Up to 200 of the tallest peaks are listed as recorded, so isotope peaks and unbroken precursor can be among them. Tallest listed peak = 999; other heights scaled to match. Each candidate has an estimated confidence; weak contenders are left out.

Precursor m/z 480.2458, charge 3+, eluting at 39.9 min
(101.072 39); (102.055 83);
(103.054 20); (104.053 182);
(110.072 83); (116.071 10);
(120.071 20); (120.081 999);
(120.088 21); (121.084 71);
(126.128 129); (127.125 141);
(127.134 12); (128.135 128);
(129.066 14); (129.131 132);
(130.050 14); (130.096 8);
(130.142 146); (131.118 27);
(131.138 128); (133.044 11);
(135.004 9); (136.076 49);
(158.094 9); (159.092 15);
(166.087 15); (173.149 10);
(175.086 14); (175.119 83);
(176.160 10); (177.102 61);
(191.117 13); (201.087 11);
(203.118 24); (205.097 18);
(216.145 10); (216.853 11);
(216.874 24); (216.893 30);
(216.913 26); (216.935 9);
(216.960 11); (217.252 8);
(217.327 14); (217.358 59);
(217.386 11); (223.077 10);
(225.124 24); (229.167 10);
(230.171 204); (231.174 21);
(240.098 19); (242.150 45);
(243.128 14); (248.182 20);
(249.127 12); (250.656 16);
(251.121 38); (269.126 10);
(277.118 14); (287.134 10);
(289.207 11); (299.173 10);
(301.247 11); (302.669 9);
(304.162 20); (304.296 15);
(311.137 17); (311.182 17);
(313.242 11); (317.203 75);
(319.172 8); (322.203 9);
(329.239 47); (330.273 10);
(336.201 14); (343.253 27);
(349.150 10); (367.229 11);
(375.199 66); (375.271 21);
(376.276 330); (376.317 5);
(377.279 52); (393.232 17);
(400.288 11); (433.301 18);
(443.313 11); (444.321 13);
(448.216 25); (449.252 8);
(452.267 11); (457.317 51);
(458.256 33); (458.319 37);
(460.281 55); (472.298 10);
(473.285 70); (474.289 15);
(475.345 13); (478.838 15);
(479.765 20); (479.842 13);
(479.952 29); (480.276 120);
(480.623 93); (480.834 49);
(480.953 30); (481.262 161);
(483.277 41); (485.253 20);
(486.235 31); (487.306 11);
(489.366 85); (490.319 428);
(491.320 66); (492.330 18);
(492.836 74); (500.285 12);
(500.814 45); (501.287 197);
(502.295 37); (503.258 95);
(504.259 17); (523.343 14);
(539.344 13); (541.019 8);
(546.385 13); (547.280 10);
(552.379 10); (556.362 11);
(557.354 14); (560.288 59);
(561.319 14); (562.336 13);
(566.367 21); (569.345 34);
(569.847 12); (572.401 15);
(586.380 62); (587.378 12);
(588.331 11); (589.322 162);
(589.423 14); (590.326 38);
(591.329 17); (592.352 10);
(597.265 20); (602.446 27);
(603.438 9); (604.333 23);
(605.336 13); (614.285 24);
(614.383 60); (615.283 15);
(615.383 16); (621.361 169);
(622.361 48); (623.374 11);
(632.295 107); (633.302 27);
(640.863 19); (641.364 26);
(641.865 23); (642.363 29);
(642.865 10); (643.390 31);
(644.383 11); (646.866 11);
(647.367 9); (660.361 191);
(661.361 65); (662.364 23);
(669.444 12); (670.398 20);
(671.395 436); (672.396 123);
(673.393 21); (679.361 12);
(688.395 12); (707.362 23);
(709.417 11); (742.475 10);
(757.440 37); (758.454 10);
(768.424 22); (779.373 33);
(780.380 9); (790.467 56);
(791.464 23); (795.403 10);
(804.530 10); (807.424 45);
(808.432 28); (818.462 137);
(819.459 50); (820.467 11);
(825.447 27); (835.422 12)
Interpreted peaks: [(175.119, "y1 +R"), (304.162, "y2 +E"), (375.199, "y3 +A"), (503.258, "y4 +Q"), (632.295, "y5 +E"), (779.373, "y6 +F"), (329.239, "b1 +[TMT6plex]-V"), (460.281, "b2 +M"), (589.322, "b3 +E"), (660.361, "b4 +A"), (807.424, "b5 +F"), (158.094, "y1-NH3"), (287.134, "y2-NH3"), (486.235, "y4-NH3"), (243.128, "y4-H2O^2+"), (614.285, "y5-H2O"), (301.247, "a1"), (101.072, "imm. Q"), (102.055, "imm. E"), (104.053, "imm. M"), (120.081, "imm. F"), (230.171, "cleaved tag"), (126.128, "tag reporter"), (127.125, "tag reporter"), (127.134, "tag reporter"), (128.135, "tag reporter"), (129.131, "tag reporter"), (130.142, "tag reporter"), (131.138, "tag reporter"), (121.084, "imm. F isotope"), (231.174, "cleaved tag isotope"), (504.259, "y4 isotope"), (590.326, "b3 isotope"), (591.329, "b3 2nd isotope"), (615.283, "y5-H2O isotope"), (633.302, "y5 isotope"), (661.361, "b4 isotope"), (662.364, "b4 2nd isotope"), (780.380, "y6 isotope"), (808.432, "b5 isotope")]
Plausible peptides: {"[TMT6plex]-VMEAFEQAER": "near certain, 99%"}
Elemental formula: C59[13C]4H100N15[15N]O20S; Precursor mass error: +2.1 ppm; Explained intensity: 40%; Backbone bonds with an ion: 9 of 9; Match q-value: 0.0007; From protein: 2-oxoisovalerate dehydrogenase subunit alpha, mitochondrial (Bckdha, P11960); Location: 386-395; Observed mass: 1437.716 Da; Residues the ladder does not order: none
Probably co-isolated: [TMT6plex]-SPSIGFMNK[TMT6plex] [z=3] - y1 376.276, y2 490.319, b3 501.287, y3 621.361, b5 671.395, y4 768.424, b6 818.462, y5 825.447

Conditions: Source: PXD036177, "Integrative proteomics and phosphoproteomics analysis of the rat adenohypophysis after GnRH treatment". Sampled organism(s): Rattus norvegicus. Enzyme used for proteolysis: trypsin. MS instrument: Q Exactive HF | fragmentation: HCD.